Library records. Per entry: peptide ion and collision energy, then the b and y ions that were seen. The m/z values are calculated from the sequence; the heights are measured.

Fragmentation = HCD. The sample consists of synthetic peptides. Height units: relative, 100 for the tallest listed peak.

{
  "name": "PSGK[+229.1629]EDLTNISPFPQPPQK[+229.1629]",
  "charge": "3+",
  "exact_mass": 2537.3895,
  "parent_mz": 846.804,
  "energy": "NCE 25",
  "peakList": [[349.72, 76, "y4++"], [376.28, 6, "y1"], [462.28, 82, "y6++"], [584.34, 59, "y8++"], [586.31, 18, "b9++"], [601.39, 12, "y3"], [627.86, 18, "y9++"], [642.85, 29, "b10++"], [686.37, 47, "b11++"], [698.44, 100, "y4"], [734.90, 18, "b12++"], [808.43, 53, "b13++"], [843.44, 6, "b6"], [920.99, 35, "b15++"], [923.55, 71, "y6"], [1070.62, 6, "y7"], [1167.67, 53, "y8"], [1254.70, 24, "y9"], [1284.70, 18, "b10"], [1371.73, 35, "b11"], [1615.85, 24, "b13"]]
}

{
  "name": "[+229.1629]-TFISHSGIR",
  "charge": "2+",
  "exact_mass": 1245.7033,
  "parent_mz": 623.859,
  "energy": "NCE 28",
  "peakList": [[175.12, 100, "y1"], [331.22, 84, "b1"], [345.22, 15, "y3"], [408.23, 18, "b5++"], [432.26, 27, "y4"], [451.75, 14, "b6++"], [478.29, 47, "b2"], [480.26, 46, "b7++"], [536.80, 55, "b8++"], [569.32, 26, "y5"], [591.37, 50, "b3"], [656.35, 62, "y6"], [678.40, 32, "b4"], [769.43, 42, "y7"], [815.46, 32, "b5"], [902.49, 14, "b6"], [916.50, 77, "y8"], [959.51, 20, "b7"], [1072.60, 49, "b8"]]
}

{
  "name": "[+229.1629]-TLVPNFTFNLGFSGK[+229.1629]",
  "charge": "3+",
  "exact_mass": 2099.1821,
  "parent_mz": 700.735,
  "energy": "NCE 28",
  "peakList": [[376.28, 27, "y1"], [433.30, 50, "y2"], [520.33, 50, "y3"], [543.37, 53, "b3"], [667.40, 27, "y4"], [724.42, 100, "y5"], [754.47, 18, "b5"], [837.50, 11, "y6"], [901.53, 15, "b6"], [951.55, 15, "y7"], [1002.58, 18, "b7"], [1263.69, 7, "b9"]]
}

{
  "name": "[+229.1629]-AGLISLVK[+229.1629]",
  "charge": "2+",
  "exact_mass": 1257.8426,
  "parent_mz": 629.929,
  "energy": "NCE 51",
  "peakList": [[301.21, 38, "b1"], [358.23, 100, "b2"], [376.28, 36, "y1"], [471.31, 76, "b3"], [475.34, 14, "y2"], [584.40, 34, "b4"], [588.43, 6, "y3"], [671.43, 32, "b5"], [675.46, 9, "y4"], [784.51, 3, "b6"], [788.54, 2, "y5"]]
}

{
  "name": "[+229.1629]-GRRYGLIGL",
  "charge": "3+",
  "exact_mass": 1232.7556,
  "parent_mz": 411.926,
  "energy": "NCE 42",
  "peakList": [[132.10, 100, "y1"], [189.12, 36, "y2"], [222.15, 6, "b2++"], [287.19, 9, "b1"], [300.20, 13, "b3++"], [381.73, 11, "b4++"], [396.24, 13, "y7++"], [410.24, 66, "b5++"], [443.29, 11, "b2"], [466.79, 19, "b6++"], [523.33, 4, "b7++"], [819.48, 6, "b5"]]
}

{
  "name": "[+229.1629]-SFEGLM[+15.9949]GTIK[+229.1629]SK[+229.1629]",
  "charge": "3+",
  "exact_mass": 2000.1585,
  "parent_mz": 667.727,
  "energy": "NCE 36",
  "peakList": [[317.20, 100, "b1"], [376.28, 67, "y1"], [410.79, 33, "y3++"], [463.31, 100, "y2"], [464.27, 33, "b2"], [467.33, 100, "y4++"], [546.36, 100, "y6++"], [593.31, 100, "b3"], [650.33, 67, "b4"], [763.42, 100, "b5"], [769.94, 33, "b10++"], [820.57, 67, "y3"], [1091.72, 33, "y6"]]
}

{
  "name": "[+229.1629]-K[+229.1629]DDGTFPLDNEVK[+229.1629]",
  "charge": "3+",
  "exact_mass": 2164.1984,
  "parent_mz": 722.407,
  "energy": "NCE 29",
  "peakList": [[351.73, 16, "b2++"], [376.28, 41, "y1"], [409.24, 81, "b3++"], [437.76, 4, "b4++"], [475.34, 32, "y2"], [488.28, 28, "b5++"], [522.30, 56, "y7++"], [561.81, 100, "b6++"], [595.83, 9, "y8++"], [604.39, 11, "y3"], [610.34, 20, "b7++"], [666.88, 31, "b8++"], [702.46, 3, "b2"], [718.43, 51, "y4"], [724.40, 91, "b9++"], [781.42, 17, "b10++"], [817.48, 5, "b3"], [833.46, 30, "y5"], [845.94, 34, "b11++"], [895.47, 12, "b12++"], [946.54, 12, "y6"], [975.55, 9, "b5"], [1043.59, 37, "y7"], [1122.62, 20, "b6"], [1190.66, 3, "y8"], [1348.73, 7, "y10"]]
}

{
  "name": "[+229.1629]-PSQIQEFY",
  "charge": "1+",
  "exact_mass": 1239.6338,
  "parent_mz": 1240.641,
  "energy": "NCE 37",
  "peakList": [[327.22, 1, "b1"], [414.26, 33, "b2"], [542.31, 100, "b3"], [655.40, 37, "b4"], [783.46, 40, "b5"], [912.50, 24, "b6"], [1059.57, 6, "b7"]]
}

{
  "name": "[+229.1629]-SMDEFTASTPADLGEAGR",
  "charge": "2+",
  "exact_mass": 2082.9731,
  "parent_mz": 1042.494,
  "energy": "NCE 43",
  "peakList": [[175.12, 28, "y1"], [232.14, 8, "y2"], [303.18, 40, "y3"], [317.20, 37, "b1"], [432.22, 3, "y4"], [448.24, 13, "b2"], [489.24, 13, "y5"], [537.26, 3, "y11++"], [563.27, 78, "b3"], [602.33, 100, "y6"], [692.31, 41, "b4"], [717.35, 5, "y7"], [839.38, 24, "b5"], [885.44, 15, "y9"], [940.43, 15, "b6"], [986.49, 3, "y10"], [1011.47, 9, "b7"], [1073.52, 3, "y11"], [1098.50, 5, "b8"], [1144.56, 4, "y12"], [1199.55, 2, "b9"], [1245.61, 4, "y13"], [1392.68, 4, "y14"], [1521.72, 5, "y15"]]
}

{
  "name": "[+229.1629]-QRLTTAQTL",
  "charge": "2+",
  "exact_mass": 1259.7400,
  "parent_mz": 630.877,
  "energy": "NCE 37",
  "peakList": [[132.10, 20, "y1"], [233.15, 39, "y2"], [358.23, 6, "b1"], [361.21, 3, "y3"], [364.73, 5, "b4++"], [415.26, 14, "b5++"], [450.78, 27, "b6++"], [514.33, 7, "b2"], [514.81, 100, "b7++"], [565.33, 30, "b8++"], [627.41, 2, "b3"], [728.46, 2, "b4"], [829.51, 6, "b5"], [900.55, 15, "b6"], [903.53, 2, "y8"], [1028.60, 15, "b7"]]
}

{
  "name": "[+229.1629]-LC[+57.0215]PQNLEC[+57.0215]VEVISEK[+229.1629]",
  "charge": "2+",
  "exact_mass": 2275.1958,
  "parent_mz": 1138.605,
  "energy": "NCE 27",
  "peakList": [[343.25, 45, "b1"], [376.28, 55, "y1"], [503.28, 100, "b2"], [505.32, 16, "y2"], [592.35, 62, "y3"], [705.43, 27, "y4"], [728.40, 12, "b4"], [804.50, 21, "y5"], [842.44, 15, "b5"], [887.47, 15, "y13++"], [933.55, 20, "y6"], [955.52, 21, "b6"], [967.48, 26, "y14++"], [1032.61, 7, "y7"], [1084.57, 21, "b7"], [1192.64, 17, "y8"], [1244.60, 6, "b8"], [1321.69, 11, "y9"], [1343.66, 6, "b9"], [1434.77, 6, "y10"], [1472.71, 7, "b10"], [1548.81, 5, "y11"], [1571.78, 8, "b11"], [1684.86, 11, "b12"], [1773.93, 13, "y13"]]
}

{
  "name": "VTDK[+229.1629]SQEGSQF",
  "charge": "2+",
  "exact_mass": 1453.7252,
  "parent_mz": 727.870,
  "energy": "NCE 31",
  "peakList": [[166.09, 12, "y1"], [201.12, 17, "b2"], [294.14, 13, "y2"], [509.27, 18, "b7++"], [581.30, 18, "b9++"], [645.33, 13, "b10++"], [673.41, 40, "b4"], [760.44, 40, "b5"], [888.50, 84, "b6"], [1017.54, 100, "b7"], [1074.56, 63, "b8"], [1161.59, 84, "b9"], [1254.62, 13, "y9"]]
}

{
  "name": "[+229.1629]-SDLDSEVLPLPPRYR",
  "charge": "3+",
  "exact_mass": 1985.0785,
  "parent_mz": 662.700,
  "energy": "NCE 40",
  "peakList": [[175.12, 15, "y1"], [296.17, 2, "y4++"], [317.20, 4, "b1"], [338.18, 4, "y2"], [344.70, 25, "y5++"], [401.24, 2, "y6++"], [432.23, 18, "b2"], [449.77, 18, "y7++"], [506.31, 6, "y8++"], [545.31, 10, "b3"], [555.84, 3, "y9++"], [591.34, 7, "y4"], [660.34, 42, "b4"], [663.88, 7, "y11++"], [688.39, 32, "y5"], [721.39, 1, "y12++"], [747.37, 28, "b5"], [777.94, 4, "y13++"], [801.47, 6, "y6"], [824.96, 1, "b13++"], [876.41, 100, "b6"], [898.53, 44, "y7"], [906.49, 2, "b14++"], [975.48, 37, "b7"], [1011.61, 5, "y8"], [1088.57, 11, "b8"], [1110.68, 1, "y9"]]
}

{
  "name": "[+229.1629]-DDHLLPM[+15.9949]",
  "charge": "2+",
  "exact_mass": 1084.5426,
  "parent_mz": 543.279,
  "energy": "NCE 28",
  "peakList": [[166.05, 4, "y1"], [263.11, 100, "y2"], [355.69, 8, "b4++"], [376.19, 5, "y3"], [412.23, 6, "b5++"], [460.22, 4, "b2"], [460.76, 1, "b6++"], [597.28, 7, "b3"], [710.37, 18, "b4"], [823.45, 51, "b5"]]
}